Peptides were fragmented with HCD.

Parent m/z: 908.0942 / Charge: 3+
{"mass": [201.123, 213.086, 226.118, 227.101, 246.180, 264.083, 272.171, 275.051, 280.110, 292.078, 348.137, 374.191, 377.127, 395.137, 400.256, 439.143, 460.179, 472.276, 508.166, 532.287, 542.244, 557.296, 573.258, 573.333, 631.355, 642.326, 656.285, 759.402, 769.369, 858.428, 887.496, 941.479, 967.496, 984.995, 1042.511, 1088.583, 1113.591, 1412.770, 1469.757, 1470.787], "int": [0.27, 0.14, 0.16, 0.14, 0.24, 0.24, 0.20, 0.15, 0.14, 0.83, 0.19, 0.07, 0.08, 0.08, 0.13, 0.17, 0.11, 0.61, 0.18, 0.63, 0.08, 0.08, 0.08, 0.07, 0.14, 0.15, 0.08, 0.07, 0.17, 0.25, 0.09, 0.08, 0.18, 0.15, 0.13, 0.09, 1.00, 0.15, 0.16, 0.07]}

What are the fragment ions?
int. SI at 201.123 | int. PD at 213.086 | int. PE at 227.101 | y2 at 246.180 | a2 at 264.083 | b2 at 292.078 | int. C[Carbamidomethyl]FS-H2O at 377.127 | int. C[Carbamidomethyl]FS at 395.137 | b3 at 439.143 | y4 at 472.276 | b4-H2O at 508.166 | int. PDSLE at 542.244 | y9++ at 557.296 | int. PEKWT at 642.326 | int. PDSLEN at 656.285 | y6 at 759.402 | y7 at 887.496 | y16++ at 941.479 | y17++ at 984.995 | y18++ at 1042.511 | y9 at 1113.591 | y12 at 1469.757

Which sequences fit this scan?
MC[Carbamidomethyl]FSIDSPDSLENIPEKWTPEVK - very strong, 99%